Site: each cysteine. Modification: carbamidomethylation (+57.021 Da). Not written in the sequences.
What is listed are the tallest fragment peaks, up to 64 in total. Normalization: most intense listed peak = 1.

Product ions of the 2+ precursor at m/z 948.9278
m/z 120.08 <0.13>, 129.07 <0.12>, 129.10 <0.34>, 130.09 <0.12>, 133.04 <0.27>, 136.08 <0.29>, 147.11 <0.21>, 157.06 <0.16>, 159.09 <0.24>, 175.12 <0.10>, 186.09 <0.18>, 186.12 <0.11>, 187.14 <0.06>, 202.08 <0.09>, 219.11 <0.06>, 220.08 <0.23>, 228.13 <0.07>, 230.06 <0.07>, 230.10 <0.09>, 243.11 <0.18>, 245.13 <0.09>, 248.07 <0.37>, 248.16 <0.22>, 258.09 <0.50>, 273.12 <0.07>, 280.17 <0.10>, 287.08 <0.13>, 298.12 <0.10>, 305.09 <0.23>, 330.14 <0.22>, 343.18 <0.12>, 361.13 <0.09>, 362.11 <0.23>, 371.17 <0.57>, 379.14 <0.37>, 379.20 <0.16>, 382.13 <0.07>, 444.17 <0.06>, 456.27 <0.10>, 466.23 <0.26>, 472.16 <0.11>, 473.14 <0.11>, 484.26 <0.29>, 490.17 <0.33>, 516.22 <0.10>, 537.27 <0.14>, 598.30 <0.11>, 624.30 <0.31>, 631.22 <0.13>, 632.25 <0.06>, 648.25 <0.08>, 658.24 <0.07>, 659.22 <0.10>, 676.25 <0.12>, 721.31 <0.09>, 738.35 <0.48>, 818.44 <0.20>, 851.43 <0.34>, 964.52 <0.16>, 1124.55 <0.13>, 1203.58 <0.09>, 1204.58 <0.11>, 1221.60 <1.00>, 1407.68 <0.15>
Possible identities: {"CSGGQWPCIINSASMTK": "confident"}
Modified residues: only the fixed ones
Theoretical neutral mass: 1895.8328 Da
Explained intensity: 77%
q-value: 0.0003
Protein match: Cyclic di-GMP binding protein TDE_0214 (TDE_0214, Q73R77)
Neutral mass: 1895.841 Da
Fragment assignments: 147.11 (y1+ +K) | 248.16 (y2+ +T) | 379.20 (y3+ +M) | 466.23 (y4+ +S) | 537.27 (y5+ +A) | 624.30 (y6+ +S) | 738.35 (y7+ +N) | 851.43 (y8+ +I) | 964.52 (y9+ +I) | 1124.55 (y10+ +C) | 1221.60 (y11+ +P) | 1407.68 (y12+ +W) | 248.07 (b2+ +CS) | 305.09 (b3+ +G) | 362.11 (b4+ +G) | 490.17 (b5+ +Q) | 676.25 (b6+ +W) | 129.10 (y1-H2O+) | 130.09 (y1-NH3+) | 1203.58 (y11-H2O+) | 1204.58 (y11-NH3+) | 230.06 (b2-H2O+) | 287.08 (b3-H2O+) | 472.16 (b5-H2O+) | 473.14 (b5-NH3+) | 658.24 (b6-H2O+) | 659.22 (b6-NH3+) | 133.04 (a1+) | 220.08 (a2+) | 186.09 (internal GQ) | 202.08 (internal NS) | 228.13 (internal IN) | 230.10 (internal PC-CO) | 243.11 (internal GGQ) | 258.09 (internal PC) | 273.12 (internal NSA) | 330.14 (internal SGGQ) | 371.17 (internal PCI) | 444.17 (internal WPC) | 484.26 (internal PCII) | 598.30 (internal PCIIN) | 159.09 (W immonium)

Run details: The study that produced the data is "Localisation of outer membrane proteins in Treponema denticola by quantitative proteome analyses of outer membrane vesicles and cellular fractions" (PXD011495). The sample is from Treponema denticola ATCC 35405. Experimental condition: strain: ATCC 35405. Protease for the digest: trypsin. Recorded with HCD fragmentation (instrument: Q Exactive).